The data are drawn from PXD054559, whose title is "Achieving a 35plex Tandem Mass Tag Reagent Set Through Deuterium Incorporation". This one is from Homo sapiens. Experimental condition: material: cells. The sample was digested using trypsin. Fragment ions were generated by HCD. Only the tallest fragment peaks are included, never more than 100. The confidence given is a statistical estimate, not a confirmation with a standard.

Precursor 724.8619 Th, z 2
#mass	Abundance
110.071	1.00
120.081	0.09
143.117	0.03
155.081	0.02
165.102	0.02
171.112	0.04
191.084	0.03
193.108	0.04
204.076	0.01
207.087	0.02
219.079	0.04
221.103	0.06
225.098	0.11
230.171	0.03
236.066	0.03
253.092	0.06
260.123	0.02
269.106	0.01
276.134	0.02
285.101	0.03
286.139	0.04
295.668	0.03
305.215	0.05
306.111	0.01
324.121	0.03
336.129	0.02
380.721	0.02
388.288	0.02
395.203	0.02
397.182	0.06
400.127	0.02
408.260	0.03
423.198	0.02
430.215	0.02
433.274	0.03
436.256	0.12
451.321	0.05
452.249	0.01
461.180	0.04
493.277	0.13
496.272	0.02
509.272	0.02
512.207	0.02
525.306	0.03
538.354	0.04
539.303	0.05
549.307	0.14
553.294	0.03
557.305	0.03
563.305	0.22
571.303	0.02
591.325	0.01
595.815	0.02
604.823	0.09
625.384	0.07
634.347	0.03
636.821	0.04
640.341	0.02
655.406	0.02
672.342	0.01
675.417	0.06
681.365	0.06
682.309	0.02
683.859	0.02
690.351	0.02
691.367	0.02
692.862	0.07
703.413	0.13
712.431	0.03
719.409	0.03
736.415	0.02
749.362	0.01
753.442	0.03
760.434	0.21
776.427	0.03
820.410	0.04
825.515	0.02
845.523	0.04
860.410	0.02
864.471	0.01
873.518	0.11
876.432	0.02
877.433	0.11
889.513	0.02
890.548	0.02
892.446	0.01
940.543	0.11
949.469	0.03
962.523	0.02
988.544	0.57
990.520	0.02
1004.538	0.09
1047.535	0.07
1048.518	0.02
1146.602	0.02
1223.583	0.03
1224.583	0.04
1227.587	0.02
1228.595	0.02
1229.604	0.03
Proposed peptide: [TMTpro]-MGPLGLDHM[Oxidation]AS
Certainty: firm, 99%
Could also be: none
PTMs: a TMTpro tag on the N-terminus and oxidation on M9 | Theoretical neutral mass: 1447.7124 Da | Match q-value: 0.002 | Protein's organism: Homo sapiens | Specificity: one end was not made by the enzyme | Stretches of unproven order: P3-L4
Explained peaks: 110.071 [imm(H)], 143.117 [LG-CO internal], 155.081 [GP internal], 171.112 [LG internal], 191.084 [M[Oxidation]A-CO internal], 219.079 [M[Oxidation]A internal], 225.098 [DH-CO internal], 253.092 [DH internal], 260.123 [y3-CH4SO], 285.101 [HM[Oxidation] internal], 286.139 [GLD internal], 305.215 [tag ion], 306.111 [y3-H2O], 324.121 [y3], 397.182 [y4-CH4SO], 400.127 [DHM[Oxidation] internal], 408.260 [a1], 423.198 [GLDH internal], 436.256 [b1], 461.180 [y4], 493.277 [b2], 496.272 [PLGLD internal], 512.207 [y5-CH4SO], 563.305 [b8^2], 636.821 [b9^2], 672.342 [b10^2], 675.417 [a4], 692.862 [p-CH4SO^2], 703.413 [b4], 760.434 [b5], 845.523 [a6], 873.518 [b6], 892.446 [y9-CH4SO], 949.469 [y10-CH4SO], 988.544 [b7]